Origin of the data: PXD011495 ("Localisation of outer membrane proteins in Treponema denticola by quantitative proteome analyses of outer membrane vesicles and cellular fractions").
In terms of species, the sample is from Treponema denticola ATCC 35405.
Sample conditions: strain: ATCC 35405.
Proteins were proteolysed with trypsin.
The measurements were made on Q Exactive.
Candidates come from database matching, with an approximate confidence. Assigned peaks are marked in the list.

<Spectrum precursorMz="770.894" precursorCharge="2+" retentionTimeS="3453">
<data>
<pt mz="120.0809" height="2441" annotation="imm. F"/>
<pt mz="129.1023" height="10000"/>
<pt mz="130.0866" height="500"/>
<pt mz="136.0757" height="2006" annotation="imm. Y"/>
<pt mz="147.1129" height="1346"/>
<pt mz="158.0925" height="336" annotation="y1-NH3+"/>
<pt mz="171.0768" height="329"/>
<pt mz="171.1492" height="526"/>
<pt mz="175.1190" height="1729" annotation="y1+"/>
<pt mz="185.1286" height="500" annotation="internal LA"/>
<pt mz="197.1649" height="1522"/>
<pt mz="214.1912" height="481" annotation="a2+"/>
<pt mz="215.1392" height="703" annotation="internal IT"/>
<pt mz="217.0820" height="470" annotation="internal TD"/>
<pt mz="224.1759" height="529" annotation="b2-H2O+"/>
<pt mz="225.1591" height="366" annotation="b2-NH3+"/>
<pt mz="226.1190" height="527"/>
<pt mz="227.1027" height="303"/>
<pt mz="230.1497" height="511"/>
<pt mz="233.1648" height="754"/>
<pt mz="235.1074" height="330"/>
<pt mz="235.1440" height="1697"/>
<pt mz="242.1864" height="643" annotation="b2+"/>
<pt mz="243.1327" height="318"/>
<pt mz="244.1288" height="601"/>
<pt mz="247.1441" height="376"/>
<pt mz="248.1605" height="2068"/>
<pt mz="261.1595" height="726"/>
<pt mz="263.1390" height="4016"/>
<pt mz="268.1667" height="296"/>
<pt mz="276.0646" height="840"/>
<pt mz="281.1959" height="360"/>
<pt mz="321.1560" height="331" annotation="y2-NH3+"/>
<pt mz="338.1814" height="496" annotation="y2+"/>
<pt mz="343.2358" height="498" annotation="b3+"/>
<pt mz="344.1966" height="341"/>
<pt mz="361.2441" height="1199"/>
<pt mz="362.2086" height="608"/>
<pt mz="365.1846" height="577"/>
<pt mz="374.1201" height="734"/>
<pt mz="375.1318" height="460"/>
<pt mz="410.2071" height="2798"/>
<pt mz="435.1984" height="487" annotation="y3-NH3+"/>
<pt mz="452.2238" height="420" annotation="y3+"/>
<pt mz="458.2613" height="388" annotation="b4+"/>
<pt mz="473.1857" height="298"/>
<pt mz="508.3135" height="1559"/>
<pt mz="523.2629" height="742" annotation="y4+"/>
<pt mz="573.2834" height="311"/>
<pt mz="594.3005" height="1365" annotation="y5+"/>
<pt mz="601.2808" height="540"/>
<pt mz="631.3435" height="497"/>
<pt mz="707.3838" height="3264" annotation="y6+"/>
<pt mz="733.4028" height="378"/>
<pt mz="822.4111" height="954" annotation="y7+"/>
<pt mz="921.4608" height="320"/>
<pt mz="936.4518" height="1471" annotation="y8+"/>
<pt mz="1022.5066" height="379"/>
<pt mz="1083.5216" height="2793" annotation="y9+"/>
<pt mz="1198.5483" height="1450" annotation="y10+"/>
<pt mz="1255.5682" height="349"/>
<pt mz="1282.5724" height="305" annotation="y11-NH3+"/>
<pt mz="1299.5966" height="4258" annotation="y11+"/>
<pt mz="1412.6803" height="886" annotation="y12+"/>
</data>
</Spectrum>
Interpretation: KITDFNDLAANYR
Confidence: 99%
Modifications: none
Elemental formula: C68H105N19O22
Calculated mass: 1539.7682 Da
Share of listed intensity explained: 44%
Cleavages seen: 12 of 12
Protein: Cytoplasmic filament protein A (cfpA, Q73PF7)
Position in protein: 435-447
Taxon: Treponema denticola
Measured neutral mass: 1539.773 Da
Cleavage: one end was not made by the enzyme
Order not fixed by the main ion series: none